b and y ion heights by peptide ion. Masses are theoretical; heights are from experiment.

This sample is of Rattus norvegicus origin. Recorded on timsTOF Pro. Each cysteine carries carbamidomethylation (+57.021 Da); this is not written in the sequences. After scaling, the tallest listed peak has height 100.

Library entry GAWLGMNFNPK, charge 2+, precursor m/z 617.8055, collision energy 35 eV
-----
244.1656 → 32 y2
315.1452 → 14 b3
358.2085 → 25 y3
428.2292 → 38 b4
485.2507 → 18 b5
505.2769 → 22 y4
619.3198 → 30 y5
750.3604 → 30 y6
807.3818 → 100 y7
877.4025 → 11 b8
920.4658 → 69 y8
991.4454 → 9 b9
1106.5452 → 9 y9
-----

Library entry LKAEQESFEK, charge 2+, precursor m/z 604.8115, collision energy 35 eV
-----
242.1863 → 49 b2
313.2234 → 75 b3
442.2660 → 44 b4
767.3570 → 38 y6
896.3996 → 68 y7
967.4367 → 100 y8
1062.5103 → 39 b9
1095.5317 → 72 y9
-----

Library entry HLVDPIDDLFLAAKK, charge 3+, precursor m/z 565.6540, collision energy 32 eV
-----
251.1503 → 26 b2
338.1949 → 13 b6++
350.2187 → 27 b3
395.7083 → 29 b7++
465.2456 → 100 b4
562.2984 → 71 b5
675.3586 → 3 b12++
675.3824 → 34 b6
677.4344 → 7 y6
790.4094 → 24 b7
905.4363 → 32 b8
905.5455 → 10 y8
1018.5204 → 15 b9
1020.5724 → 5 y9
1165.5887 → 6 b10
-----